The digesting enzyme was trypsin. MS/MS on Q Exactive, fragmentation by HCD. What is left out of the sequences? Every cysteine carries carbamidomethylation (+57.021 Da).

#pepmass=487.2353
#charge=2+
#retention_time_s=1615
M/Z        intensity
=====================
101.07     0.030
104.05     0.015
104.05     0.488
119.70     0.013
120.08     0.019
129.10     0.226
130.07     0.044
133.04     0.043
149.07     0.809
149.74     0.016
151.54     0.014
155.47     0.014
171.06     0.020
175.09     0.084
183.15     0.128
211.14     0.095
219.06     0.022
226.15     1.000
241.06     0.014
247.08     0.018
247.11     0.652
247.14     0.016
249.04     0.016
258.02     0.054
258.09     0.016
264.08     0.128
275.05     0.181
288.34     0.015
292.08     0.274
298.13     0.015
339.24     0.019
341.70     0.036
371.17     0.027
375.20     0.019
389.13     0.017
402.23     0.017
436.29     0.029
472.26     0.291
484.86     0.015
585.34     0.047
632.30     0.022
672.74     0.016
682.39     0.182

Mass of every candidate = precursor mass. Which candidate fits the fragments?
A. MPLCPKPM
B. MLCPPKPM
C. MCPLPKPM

C

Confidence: 99%
Identified fragments: y2 +PM = 247.11; y3 +K = 375.20; y4 +P = 472.26; y5 +L = 585.34; y6 +P = 682.39; y6(2+) = 341.70; b2 +MC = 292.08; b3 +P = 389.13; a2 = 264.08; PL-CO internal = 183.15; PL internal = 211.14; PK internal = 226.15; CP internal = 258.09; LPK internal = 339.24; CPL internal = 371.17; PLPK internal = 436.29; immonium M = 104.05; immonium C(cam) = 133.04